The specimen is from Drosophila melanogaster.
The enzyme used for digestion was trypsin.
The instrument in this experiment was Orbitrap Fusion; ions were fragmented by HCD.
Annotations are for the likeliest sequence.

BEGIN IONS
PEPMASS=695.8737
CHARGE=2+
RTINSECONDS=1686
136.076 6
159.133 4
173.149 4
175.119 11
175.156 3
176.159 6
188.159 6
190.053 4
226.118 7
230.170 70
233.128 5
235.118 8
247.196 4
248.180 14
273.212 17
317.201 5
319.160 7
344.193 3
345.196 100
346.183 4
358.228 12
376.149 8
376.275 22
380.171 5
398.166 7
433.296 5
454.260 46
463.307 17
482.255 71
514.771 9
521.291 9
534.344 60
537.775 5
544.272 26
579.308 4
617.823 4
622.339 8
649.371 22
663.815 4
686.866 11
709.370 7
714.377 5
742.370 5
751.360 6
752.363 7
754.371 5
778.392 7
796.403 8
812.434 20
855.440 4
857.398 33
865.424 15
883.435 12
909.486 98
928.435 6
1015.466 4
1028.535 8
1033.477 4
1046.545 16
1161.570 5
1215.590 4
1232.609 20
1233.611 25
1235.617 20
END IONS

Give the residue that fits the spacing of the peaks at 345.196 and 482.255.
The gap comes to 137.059. The residue that fits is histidine (H), residue mass 137.059.

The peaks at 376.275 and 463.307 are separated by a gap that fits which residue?
The residue matching the gap of 87.032 is serine (S), residue mass 87.032.

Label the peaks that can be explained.
* 376.275 = y1
* 463.307 = y2
* 534.344 = y3
* 649.371 = y4
* 812.434 = y5
* 909.486 = y6
* 1046.545 = y7
* 345.196 = b1
* 482.255 = b2
* 579.308 = b3
* 742.370 = b4
* 857.398 = b5
* 928.435 = b6
* 1015.466 = b7
* 1028.535 = y7-H2O
* 514.771 = y7-H2O 2+
* 317.201 = a1
* 454.260 = a2
* 714.377 = a4
* 686.866 = precursor-H2O 2+
* 235.118 = int. HP
* 376.149 = int. PYD
* 136.076 = immonium Y
* 230.170 = intact tag

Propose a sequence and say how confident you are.
(+229.16)-DHPYDASK(+229.16) 0.99

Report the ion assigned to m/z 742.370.
Identity of m/z 742.370: b4 - the first 4 residues (DHPY), charge 1+.

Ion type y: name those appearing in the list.
y1, y2, y3, y4, y5, y6 and y7.

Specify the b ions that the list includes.
b1, b2, b3, b4, b5, b6 and b7.